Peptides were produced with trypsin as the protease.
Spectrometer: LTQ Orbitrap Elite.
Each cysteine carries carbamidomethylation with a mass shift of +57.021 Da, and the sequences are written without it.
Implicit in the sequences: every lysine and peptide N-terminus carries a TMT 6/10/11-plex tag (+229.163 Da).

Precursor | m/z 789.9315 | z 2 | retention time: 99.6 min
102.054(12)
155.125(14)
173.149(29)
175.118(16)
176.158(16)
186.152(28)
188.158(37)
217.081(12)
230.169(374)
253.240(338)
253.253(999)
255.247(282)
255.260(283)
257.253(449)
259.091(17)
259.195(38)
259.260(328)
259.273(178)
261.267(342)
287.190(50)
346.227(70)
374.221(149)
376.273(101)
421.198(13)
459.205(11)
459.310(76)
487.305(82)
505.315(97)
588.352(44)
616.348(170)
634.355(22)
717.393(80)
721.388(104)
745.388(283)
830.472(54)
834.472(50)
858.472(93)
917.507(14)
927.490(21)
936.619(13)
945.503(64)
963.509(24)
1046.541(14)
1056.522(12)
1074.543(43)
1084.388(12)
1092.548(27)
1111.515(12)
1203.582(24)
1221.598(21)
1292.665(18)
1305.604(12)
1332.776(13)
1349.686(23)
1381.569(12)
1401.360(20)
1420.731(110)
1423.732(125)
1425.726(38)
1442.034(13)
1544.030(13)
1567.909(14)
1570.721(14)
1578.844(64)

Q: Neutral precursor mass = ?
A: 1577.848 Da [(m/z − 1.00728) × 2].

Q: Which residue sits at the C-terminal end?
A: K = lysine.

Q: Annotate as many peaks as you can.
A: y1 = 376.273; y2 = 505.315; y3 = 634.355; y4 = 721.388; y5 = 834.472; y6 = 963.509; y7 = 1092.548; y9 = 1292.665; b1 = 287.190; b2 = 374.221; b3 = 487.305; b4 = 616.348; b5 = 745.388; b6 = 858.472; b7 = 945.503; b8 = 1074.543; b9 = 1203.582; b7-18 = 927.490; a1 = 259.195; a2 = 346.227; a3 = 459.310; a4 = 588.352; a5 = 717.393; a6 = 830.472; a7 = 917.507; prec = 1578.844; internal-SIEE = 459.205; imm(E) = 102.054; cleaved tag = 230.169

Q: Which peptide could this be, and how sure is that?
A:
  GSIEEISEEK, 99%

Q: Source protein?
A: DNA topoisomerase 2 (MGAL_10B066694, A0A8B6FY98), residues 928 to 937.

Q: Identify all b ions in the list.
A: b1, b2, b3, b4, b5, b6, b7, b8 and b9.

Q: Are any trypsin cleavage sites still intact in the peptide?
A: None were missed.